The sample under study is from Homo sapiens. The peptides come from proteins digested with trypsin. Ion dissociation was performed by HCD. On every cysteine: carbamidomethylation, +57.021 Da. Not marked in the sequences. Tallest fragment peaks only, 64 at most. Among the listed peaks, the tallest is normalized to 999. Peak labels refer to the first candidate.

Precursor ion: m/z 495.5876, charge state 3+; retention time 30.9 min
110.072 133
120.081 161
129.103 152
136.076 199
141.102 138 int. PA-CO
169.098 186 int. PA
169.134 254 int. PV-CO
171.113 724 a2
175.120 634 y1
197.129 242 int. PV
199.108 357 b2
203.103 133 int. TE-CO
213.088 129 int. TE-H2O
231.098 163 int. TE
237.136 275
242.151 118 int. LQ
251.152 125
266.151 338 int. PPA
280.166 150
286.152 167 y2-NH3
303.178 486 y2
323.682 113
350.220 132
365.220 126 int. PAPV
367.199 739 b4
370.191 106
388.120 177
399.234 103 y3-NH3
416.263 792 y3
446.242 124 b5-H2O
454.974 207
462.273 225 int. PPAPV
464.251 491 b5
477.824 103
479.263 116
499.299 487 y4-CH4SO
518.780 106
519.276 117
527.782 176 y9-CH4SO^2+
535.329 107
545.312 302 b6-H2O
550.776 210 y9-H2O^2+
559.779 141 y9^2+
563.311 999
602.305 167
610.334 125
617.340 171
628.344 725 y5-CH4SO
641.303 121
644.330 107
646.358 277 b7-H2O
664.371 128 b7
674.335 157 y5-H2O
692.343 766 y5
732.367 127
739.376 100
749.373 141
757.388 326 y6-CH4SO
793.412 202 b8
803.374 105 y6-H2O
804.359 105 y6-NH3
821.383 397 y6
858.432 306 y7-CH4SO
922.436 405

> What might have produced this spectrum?
#1 TPPAPVTEEM(ox)LQR 98%

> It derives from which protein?
Stabilizer of axonemal microtubules 5 (SAXO5, Q8NA69), residues 419 to 431.

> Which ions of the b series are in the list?
b2, b4, b5, b7 and b8.

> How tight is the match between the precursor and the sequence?
A theoretical m/z of 495.5853 puts the error at +4.6 ppm.

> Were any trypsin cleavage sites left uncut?
No.